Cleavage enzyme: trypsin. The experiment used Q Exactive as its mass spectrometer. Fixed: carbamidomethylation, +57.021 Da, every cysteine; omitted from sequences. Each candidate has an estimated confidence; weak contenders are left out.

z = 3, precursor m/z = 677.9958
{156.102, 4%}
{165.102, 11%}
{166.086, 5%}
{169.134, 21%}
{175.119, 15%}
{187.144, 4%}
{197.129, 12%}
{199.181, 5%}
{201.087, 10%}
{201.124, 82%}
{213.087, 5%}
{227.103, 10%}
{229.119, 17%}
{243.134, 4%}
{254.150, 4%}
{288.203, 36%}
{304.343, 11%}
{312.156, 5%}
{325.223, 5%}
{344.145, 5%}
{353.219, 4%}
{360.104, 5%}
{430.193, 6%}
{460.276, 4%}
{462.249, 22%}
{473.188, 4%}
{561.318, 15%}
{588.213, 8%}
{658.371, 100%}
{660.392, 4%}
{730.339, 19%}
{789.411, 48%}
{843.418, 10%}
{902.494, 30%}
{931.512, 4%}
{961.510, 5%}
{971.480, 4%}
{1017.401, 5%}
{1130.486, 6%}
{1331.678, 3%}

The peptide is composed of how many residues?
A total of 18 residues.

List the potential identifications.
DIEDDIDSNLLMPVGVMR 99%

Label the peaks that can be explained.
internal PV-28 169.134, y1 175.119, internal PV 197.129, a2 201.124, b2 229.119, internal IE 243.134, internal PVG 254.150, internal DDI 344.145, internal PVGV 353.219, internal EDD 360.104, internal IDSN 430.193, y4 462.249, b4 473.188, y5 561.318, b5 588.213, y6 658.371, y7 789.411, y8 902.494, b9 1017.401, b10 1130.486, y12 1331.678

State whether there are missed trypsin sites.
None were missed.

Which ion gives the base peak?
The ion y6 accounts for m/z 658.371: the last 6 residues (PVGVMR), charge 1+.

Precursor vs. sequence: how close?
Since the calculated m/z is 677.9957, the error works out to +0.1 ppm.

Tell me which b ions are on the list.
b2, b4, b5, b9 and b10.